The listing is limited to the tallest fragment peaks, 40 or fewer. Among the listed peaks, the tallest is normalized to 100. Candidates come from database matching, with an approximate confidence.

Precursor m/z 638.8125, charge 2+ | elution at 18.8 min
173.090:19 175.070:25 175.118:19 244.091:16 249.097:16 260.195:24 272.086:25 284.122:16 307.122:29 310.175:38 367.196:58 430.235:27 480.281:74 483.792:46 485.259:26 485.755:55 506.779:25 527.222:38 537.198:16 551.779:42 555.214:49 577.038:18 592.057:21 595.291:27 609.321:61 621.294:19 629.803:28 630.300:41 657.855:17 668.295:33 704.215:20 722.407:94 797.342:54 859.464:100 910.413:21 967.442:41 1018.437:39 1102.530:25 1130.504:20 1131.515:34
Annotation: y7 at 859.46, y6 at 722.41, y4 at 480.28, y5 at 609.32, y3 at 367.20, y8-NH3 2+ at 485.76, b7 at 797.34, b5 at 555.21, y9 2+ at 551.78, b9 at 967.44, precursor-NH3 2+ at 630.30, a5 at 527.22, y2 at 310.18, b6 at 668.30, precursor-H2O 2+ at 629.80, y7 2+ at 430.24, y10 2+ at 595.29, y8-H2O 2+ at 485.26, b3-H2O at 272.09, b2 at 175.07, y9 at 1102.53, b8 at 910.41, b10 at 1130.50, int(DQ) at 244.09, b5-H2O at 537.20
Shortlist:
- SSDQHLELGYK: 99%
Calculated monoisotopic mass: 1275.6095 Da; Mass error: +0.7 ppm; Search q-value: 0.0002; Measured neutral mass: 1275.610 Da

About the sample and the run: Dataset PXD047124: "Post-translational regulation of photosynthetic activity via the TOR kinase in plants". Species of origin: Nicotiana benthamiana. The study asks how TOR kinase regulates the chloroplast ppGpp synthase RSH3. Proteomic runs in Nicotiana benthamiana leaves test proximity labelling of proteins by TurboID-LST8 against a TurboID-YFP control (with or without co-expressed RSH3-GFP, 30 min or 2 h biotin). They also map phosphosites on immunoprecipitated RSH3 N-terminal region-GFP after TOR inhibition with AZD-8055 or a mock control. Sample details: material: leaf; treatment: AZD-8055 (TOR inhibitor); dose: 10 µM. Digestion of the proteins employed trypsin. Data were collected with HCD fragmentation on Q Exactive.